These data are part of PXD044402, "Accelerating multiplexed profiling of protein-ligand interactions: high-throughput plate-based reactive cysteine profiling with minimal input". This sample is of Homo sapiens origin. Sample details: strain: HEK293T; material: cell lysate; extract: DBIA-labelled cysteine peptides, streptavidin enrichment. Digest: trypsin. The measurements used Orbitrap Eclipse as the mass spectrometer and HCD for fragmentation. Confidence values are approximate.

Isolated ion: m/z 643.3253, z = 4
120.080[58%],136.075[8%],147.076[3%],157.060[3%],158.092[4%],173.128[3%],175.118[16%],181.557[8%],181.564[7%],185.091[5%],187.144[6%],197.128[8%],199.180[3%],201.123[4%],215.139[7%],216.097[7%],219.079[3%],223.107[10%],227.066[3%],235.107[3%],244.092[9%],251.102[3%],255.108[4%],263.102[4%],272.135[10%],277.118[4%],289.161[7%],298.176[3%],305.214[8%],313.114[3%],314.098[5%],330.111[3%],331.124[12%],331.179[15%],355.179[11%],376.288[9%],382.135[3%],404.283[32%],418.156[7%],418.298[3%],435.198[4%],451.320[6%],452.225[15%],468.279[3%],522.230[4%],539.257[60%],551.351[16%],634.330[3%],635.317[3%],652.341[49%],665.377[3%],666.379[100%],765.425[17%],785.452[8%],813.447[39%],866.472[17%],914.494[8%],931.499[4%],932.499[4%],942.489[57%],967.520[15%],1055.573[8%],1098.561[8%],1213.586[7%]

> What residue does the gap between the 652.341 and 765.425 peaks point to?
gap=113.084; residue=leucine or isoleucine (L/I); residue mass=113.084

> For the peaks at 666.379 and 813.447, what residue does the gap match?
Peak-to-peak difference 147.068; matches phenylalanine (F), residue mass 147.068.

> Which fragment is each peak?
175.118 y1; 289.161 y2; 452.225 y3; 539.257 y4; 652.341 y5; 765.425 y6; 866.472 y7; 967.520 y8; 1098.561 y9; 1213.586 y10; 404.283 b1; 551.351 b2; 666.379 b3; 813.447 b4; 942.489 b5; 1055.573 b6; 158.092 y1-17; 272.135 y2-17; 435.198 y3-17; 522.230 y4-17; 634.330 y5-18; 635.317 y5-17; 376.288 a1; 785.452 a4; 914.494 a5; 173.128 int(LS-28); 187.144 int(TL-28); 197.128 int(TL-18); 201.123 int(LS); 215.139 int(TL); 216.097 int(SQ); 223.107 int(SY-28); 235.107 int(FD-28); 244.092 int(QD); 251.102 int(SY); 263.102 int(FD); 277.118 int(FE); 313.114 int(SQD-18); 331.124 int(SQD); 418.156 int(SSQD); 120.080 immonium F; 136.075 immonium Y; 305.214 tag ion

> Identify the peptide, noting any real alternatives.
(tmtpro)-VFDFELSSQDMTTLLSYNR [0.99]

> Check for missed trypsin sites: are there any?
No.

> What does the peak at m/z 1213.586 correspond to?
The m/z 1213.586 peak is y10, meaning the last 10 residues (DMTTLLSYNR), charge 1+.

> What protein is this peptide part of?
Aldo-keto reductase family 1 member B1 (AKR1B1, P15121), residues 276 to 294.